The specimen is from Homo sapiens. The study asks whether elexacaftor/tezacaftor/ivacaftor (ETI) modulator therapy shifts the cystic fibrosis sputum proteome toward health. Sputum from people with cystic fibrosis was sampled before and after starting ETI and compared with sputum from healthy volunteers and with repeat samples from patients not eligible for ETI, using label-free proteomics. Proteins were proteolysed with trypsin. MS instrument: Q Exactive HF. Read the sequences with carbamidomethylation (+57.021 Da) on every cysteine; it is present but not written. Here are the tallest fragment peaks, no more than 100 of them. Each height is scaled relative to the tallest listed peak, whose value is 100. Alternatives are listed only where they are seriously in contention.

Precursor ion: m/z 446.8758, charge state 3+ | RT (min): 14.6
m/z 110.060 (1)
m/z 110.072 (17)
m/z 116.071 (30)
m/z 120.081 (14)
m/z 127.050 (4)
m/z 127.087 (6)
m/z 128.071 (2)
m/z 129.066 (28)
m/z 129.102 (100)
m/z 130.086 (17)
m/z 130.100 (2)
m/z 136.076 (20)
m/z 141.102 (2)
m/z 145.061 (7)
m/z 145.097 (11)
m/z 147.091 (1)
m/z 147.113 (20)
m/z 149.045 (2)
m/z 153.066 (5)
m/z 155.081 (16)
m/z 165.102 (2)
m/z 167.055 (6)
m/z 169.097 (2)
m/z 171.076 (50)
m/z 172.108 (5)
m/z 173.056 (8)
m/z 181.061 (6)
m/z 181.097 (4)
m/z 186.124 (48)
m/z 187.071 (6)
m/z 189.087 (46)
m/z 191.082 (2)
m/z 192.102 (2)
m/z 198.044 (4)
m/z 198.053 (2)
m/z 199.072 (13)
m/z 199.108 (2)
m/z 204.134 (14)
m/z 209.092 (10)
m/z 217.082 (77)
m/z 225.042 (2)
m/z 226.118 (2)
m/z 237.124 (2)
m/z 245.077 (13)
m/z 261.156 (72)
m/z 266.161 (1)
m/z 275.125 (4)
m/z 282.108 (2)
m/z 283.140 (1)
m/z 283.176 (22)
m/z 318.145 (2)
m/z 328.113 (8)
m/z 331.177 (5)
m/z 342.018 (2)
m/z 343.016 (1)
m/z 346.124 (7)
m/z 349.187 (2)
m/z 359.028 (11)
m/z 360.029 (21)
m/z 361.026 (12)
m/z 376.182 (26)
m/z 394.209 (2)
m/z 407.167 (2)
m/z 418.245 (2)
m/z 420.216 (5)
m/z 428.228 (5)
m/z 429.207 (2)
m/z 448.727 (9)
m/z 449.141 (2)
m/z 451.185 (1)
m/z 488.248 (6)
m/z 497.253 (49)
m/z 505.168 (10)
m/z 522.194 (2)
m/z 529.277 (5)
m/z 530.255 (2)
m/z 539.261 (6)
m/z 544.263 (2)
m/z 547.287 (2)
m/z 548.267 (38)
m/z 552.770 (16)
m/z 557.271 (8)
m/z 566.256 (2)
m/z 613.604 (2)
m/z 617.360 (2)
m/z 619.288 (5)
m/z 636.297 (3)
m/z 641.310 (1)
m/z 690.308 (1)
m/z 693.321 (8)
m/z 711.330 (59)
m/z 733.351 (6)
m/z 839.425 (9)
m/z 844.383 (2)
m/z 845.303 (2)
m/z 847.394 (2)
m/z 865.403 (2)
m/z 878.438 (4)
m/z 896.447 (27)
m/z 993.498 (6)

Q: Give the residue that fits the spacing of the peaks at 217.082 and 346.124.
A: Spacing 129.042 -> glutamate (E), residue mass 129.043.

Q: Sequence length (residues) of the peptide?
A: 13 residues.

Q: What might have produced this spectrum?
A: TDEPGKYTADGGK - 99%

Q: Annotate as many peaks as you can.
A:
m/z 129.10: y(1)-H2O+
m/z 217.08: b(2)+
m/z 261.16: y(3)+
m/z 711.33: y(7)+
m/z 497.25: y(10)++
m/z 186.12: y(2)-H2O+
m/z 189.09: a(2)+
m/z 548.27: y(6)+
m/z 896.45: y(9)+
m/z 376.18: y(4)+
m/z 283.18: PGK internal
m/z 147.11: y(1)+
m/z 136.08: imm(Y)
m/z 130.09: y(1)-NH3+
m/z 552.77: y(11)-H2O++
m/z 155.08: PG internal
m/z 204.13: y(2)+
m/z 199.07: b(2)-H2O+
m/z 245.08: DE internal
m/z 839.43: y(8)+
m/z 448.73: y(9)++
m/z 173.06: DG internal
m/z 693.32: y(7)-H2O+
m/z 328.11: b(3)-H2O+
m/z 346.12: b(3)+
m/z 145.06: DG-CO internal
m/z 993.50: y(10)+
m/z 127.09: PG-CO internal
m/z 488.25: y(10)-H2O++
m/z 187.07: AD internal
m/z 420.22: y(8)++
m/z 619.29: y(12)++
m/z 878.44: y(9)-H2O+
m/z 547.29: PGKYT internal
m/z 530.26: y(6)-H2O+
m/z 349.19: GKY internal
m/z 429.21: y(5)-H2O+
m/z 451.19: YTAD internal

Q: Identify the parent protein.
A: Lipocalin-1 (LCN1, P31025), residues 89 to 101.

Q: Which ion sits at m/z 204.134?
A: The identity of the m/z 204.134 peak is y(2)+: the last 2 residues (GK), charge 1+.